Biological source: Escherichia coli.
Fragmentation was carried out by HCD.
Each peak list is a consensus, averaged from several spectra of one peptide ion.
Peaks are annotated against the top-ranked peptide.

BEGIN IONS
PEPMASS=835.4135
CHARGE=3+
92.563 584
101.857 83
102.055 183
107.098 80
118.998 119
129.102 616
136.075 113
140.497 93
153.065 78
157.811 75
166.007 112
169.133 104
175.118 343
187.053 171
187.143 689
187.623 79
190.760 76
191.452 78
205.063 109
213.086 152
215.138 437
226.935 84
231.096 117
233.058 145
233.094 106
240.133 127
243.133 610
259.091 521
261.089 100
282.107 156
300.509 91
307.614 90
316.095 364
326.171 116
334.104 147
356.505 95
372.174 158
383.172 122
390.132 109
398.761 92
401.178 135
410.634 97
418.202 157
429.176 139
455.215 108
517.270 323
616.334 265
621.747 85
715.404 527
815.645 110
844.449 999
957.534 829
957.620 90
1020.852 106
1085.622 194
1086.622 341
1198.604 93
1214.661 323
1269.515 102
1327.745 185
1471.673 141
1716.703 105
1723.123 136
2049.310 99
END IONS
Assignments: y(1) at 175.118; y(3) at 418.202; y(4) at 517.270; y(5) at 616.334; y(6) at 715.404; y(7) at 844.449; y(8) at 957.534; y(9) at 1085.622; y(10) at 1214.661; y(11) at 1327.745; b(3) at 316.095; b(4) at 429.176; y(3)-17 at 401.178; a(2) at 187.053; int. LEE at 372.174; immonium E at 102.055
Candidates, best first:
  E[Glu->pyro-Glu]CTLETLEEM[Oxidation]LEKLEVVVNER, probability 0.99
PTMs: cyclisation to pyroglutamate on E1 and oxidation on M10 | Bond coverage: 12 of 20 | Protein: DNA-binding protein H-NS (hns, P0ACF8) | Position in protein: 20-40